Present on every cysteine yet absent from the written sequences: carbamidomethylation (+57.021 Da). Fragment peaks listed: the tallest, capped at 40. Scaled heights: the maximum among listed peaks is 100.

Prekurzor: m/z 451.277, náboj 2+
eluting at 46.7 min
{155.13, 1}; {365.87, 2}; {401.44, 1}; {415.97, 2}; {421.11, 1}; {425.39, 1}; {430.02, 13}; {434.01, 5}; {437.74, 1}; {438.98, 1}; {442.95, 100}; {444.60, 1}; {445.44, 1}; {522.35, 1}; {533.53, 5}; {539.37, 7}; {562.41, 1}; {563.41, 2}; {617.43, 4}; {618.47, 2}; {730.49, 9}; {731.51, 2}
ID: none found

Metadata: Sampled organism(s): Mus musculus. Protease used: trypsin. Tandem mass spectra were obtained on Orbitrap Fusion ETD by means of CID fragmentation. Fragments were measured at unit resolution, so match them within 0.5 m/z.